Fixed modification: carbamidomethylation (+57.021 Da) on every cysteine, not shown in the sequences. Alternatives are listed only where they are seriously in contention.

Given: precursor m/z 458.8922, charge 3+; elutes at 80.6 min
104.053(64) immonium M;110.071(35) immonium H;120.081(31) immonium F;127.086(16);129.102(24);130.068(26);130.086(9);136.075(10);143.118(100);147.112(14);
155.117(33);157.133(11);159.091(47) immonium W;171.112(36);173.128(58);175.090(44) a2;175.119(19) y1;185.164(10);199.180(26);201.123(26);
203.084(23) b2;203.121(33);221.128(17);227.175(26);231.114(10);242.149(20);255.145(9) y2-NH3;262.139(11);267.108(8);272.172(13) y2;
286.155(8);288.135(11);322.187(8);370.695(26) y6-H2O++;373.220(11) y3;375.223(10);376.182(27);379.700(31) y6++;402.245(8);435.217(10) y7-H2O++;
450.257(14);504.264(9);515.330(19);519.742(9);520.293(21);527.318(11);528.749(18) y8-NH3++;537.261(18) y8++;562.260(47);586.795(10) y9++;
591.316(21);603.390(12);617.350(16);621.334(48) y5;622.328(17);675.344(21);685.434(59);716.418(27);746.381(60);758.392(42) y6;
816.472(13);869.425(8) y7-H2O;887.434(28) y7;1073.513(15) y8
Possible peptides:
#1 MAVWEHTFTPR - 99%
Monoisotopic mass: 1373.6550 Da | Precursor error: -0.2 ppm | Cleavages seen: 8 of 10 | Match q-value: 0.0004 | Organism: Mus musculus | Precursor neutral mass: 1373.655 Da | Specificity: one end was not made by the enzyme | Residues the ladder does not order: M1-A2, T7-F8

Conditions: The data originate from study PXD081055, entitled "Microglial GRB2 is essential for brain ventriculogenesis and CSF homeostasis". The sample was sourced from Mus musculus. Experimental condition: material: whole brain; genotype: wild type (Grb2 fl/fl control). The digestion used trypsin. For these measurements the instrument was Q Exactive Plus and fragmentation was done by HCD.